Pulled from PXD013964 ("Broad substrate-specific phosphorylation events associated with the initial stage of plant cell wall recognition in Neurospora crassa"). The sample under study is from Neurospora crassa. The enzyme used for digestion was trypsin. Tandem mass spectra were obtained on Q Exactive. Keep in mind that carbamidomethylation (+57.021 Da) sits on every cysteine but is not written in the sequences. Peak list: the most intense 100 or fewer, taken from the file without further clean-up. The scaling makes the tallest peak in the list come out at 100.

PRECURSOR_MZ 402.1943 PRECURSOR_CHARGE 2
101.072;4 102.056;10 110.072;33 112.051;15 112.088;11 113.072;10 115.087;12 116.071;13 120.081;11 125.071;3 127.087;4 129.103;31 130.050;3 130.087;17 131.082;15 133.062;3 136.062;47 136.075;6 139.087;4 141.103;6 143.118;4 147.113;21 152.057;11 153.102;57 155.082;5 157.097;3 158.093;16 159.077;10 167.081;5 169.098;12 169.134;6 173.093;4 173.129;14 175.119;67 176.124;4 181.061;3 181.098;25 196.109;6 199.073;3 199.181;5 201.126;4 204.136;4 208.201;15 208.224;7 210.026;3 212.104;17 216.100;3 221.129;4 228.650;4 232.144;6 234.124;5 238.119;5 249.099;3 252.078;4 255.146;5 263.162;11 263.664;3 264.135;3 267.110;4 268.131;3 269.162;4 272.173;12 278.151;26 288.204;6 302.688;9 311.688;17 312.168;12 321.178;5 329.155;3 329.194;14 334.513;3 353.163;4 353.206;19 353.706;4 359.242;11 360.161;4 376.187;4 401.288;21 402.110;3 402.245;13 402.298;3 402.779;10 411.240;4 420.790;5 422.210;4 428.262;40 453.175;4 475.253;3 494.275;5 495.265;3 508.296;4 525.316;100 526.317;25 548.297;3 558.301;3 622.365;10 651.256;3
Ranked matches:
1) T(ph)PPVGPR (99%)
Mods: phosphorylation on T1
Theoretical neutral mass: 802.3739 Da
Matched intensity: 40%
Backbone bonds with an ion: 6 of 6
Species: Neurospora crassa
Neutral mass: 802.374 Da
Residues whose order the peaks leave open: none
Identified fragments:
y1: 175.119
y2: 272.173
y3: 329.194
y4: 428.262
y5: 525.316
y5++: 263.162
y6: 622.365
y6++: 311.688
y1-NH3: 158.093
y2-NH3: 255.146
y3-NH3: 312.168
y4-NH3: 411.240
b2-H3PO4: 181.098
b3-H3PO4: 278.151
parent-H3PO4++: 353.206
imm R-NH3: 112.088
y1 iso1: 176.124
y5++ iso1: 263.664
parent-H3PO4++ iso1: 353.706
y5 iso1: 526.317